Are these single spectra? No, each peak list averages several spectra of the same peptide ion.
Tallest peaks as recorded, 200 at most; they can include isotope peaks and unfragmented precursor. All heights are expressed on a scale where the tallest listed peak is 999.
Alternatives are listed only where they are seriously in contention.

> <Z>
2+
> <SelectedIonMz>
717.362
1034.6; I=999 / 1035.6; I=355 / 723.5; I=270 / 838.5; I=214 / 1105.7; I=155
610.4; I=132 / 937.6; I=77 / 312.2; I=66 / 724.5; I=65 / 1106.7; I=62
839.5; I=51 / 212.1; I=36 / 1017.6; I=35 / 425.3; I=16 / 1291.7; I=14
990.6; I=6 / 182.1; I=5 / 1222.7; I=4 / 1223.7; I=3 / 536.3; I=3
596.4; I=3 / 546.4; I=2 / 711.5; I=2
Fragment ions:
- 610.4: y5
- 723.5: y6
- 838.5: y7
- 937.6: y8
- 1034.6: y9
- 1105.7: y10
- 1291.7: y11
- 596.4: b6
- 711.5: b7
- 536.3: y4-NH3
- 1017.6: y9-NH3
- 312.2: b3-NH3
- 724.5: y6 iso1
- 839.5: y7 iso1
- 1035.6: y9 iso1
- 1106.7: y10 iso1
Sequence: AAWAPVDLGYNTR - 0.99
PTMs: none | Formula: C65H96N18O19 | Intensity explained: 97% | Order not shown by the fragments: G9-R13

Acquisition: Origin (species): Zea mays. Fragmentation was carried out by HCD. MS2 resolution: low (0.5 m/z tolerance).